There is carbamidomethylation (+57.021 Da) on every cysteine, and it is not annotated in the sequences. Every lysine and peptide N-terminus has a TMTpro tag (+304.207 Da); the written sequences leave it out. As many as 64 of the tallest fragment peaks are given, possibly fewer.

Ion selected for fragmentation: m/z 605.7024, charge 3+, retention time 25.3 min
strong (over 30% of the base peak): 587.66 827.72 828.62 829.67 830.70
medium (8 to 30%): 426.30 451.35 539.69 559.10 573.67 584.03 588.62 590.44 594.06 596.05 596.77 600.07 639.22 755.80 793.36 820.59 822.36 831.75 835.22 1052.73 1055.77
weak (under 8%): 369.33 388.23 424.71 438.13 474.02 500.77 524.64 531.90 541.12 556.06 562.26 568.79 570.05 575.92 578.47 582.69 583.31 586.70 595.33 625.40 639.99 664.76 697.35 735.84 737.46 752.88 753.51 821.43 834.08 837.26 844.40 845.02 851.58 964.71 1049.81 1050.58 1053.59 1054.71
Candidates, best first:
#1 KNPNQSSK: 95%
Molecular formula: C60[13C]21H138N16[15N]6O23; Calculated mass: 1814.0832 Da; Precursor mass error: +1.2 ppm; Explained intensity: 11%; From protein: Zinc finger protein 800 (ZNF800, Q2TB10); Protein positions: 268-275; Measured neutral mass: 1814.085 Da
Peak identities:
639.22 b(6)++
451.35 y(1)
596.05 b(5)++
426.30 b(2)++
600.07 precursor-H2O+++
539.69 y(7)++
737.46 b(1)
625.40 y(3)
851.58 b(2)
753.51 y(4)

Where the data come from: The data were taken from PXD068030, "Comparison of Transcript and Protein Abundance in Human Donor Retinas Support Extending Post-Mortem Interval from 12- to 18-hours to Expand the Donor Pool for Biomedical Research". Organism of origin: Homo sapiens. Sample details: material: retina (macular punch inferior to fovea); mixed in multiplex: post-mortem interval 12 h and 18 h, 7 donors; fraction: high pH fraction 28% acetonitrile. Digestion was done with trypsin. Acquisition details: instrument Orbitrap Eclipse, fragmentation CID. Expect fragment mass errors of up to 0.5 m/z.